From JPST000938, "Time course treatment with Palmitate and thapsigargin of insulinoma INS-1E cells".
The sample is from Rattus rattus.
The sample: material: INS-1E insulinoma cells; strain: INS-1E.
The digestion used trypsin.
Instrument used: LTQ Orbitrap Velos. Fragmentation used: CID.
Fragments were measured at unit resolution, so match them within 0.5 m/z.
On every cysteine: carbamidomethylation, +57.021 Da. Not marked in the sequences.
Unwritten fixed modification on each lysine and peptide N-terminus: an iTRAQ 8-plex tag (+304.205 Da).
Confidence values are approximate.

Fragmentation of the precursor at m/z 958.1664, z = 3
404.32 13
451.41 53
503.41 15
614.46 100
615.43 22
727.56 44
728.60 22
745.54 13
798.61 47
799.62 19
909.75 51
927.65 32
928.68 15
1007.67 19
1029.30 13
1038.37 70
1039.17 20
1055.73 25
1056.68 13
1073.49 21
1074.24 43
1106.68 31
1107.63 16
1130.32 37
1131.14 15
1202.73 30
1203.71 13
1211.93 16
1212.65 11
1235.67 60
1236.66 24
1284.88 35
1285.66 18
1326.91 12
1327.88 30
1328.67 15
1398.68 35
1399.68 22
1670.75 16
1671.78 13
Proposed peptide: VVELDM[Oxidation]VEYGSQFQEALYK [99%]
Formula: C116[13C]14H202N28[15N]2O40S | Intensity explained: 70% | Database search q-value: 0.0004 | Protein match: Glutaredoxin-2, mitochondrial (Glrx2, Q6AXW1) | Observed mass: 2871.477 Da
Labelled peaks:
451.41,y1
614.46,y2
727.56,y3
798.61,y4
927.65,y5
1055.73,y6
1202.73,y7
404.32,b1
503.41,b2
745.54,b4
1007.67,b6
1106.68,b7
1398.68,b9
909.75,b13^2
1038.37,b15^2
1073.49,b16^2
1130.32,b17^2
1211.93,b18^2
1029.30,b15-H2O^2
615.43,y2 M+1
799.62,y4 M+1
928.68,y5 M+1
1056.68,y6 M+1
1107.63,b7 M+1
1203.71,y7 M+1
1399.68,b9 M+1